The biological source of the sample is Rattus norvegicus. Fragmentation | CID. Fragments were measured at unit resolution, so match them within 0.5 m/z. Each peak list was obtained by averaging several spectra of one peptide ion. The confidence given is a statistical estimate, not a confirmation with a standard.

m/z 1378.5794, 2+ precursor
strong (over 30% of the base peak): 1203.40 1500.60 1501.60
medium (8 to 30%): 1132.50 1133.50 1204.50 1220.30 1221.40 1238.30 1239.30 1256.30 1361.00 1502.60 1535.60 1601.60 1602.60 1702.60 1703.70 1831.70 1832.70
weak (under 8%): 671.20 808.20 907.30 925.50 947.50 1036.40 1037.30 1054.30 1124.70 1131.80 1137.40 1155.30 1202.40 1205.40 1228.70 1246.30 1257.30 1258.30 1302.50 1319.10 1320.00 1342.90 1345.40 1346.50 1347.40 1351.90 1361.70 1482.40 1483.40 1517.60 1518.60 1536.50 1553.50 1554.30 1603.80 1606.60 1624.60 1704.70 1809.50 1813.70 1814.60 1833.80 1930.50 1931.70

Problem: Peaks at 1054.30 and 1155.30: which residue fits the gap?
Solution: Observed difference: 101.00. Matching residue: threonine (T). Residue mass: 101.05.

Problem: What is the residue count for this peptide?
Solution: A total of 25 residues.

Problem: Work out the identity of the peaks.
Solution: 671.20 is y6 | 1132.50 is y10 | 1203.40 is y11 | 1302.50 is y12 | 1500.60 is y14 | 1601.60 is y15 | 1702.60 is y16 | 1831.70 is y17 | 1054.30 is b9 | 1155.30 is b10 | 1256.30 is b11 | 1553.50 is b14 | 1624.60 is b15 | 1809.50 is b17 | 1813.70 is y17-H2O | 808.20 is b7-H2O | 907.30 is b8-H2O | 1036.40 is b9-H2O | 1137.40 is b10-H2O | 1238.30 is b11-H2O | 1535.60 is b14-H2O | 1606.60 is b15-H2O | 1037.30 is b9-H2O M+1 | 1133.50 is y10 M+1 | 1204.50 is y11 M+1 | 1239.30 is b11-H2O M+1 | 1257.30 is b11 M+1 | 1501.60 is y14 M+1 | 1536.50 is b14-H2O M+1 | 1554.30 is b14 M+1 | 1602.60 is y15 M+1 | 1703.70 is y16 M+1 | 1832.70 is y17 M+1

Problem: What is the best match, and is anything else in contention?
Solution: TYEDGMEVETTPTVAGQFEDADVDH
Probability: 0.99

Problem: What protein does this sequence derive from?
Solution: Methylosome subunit pICln (Clns1a, Q04753), residues 212 to 236.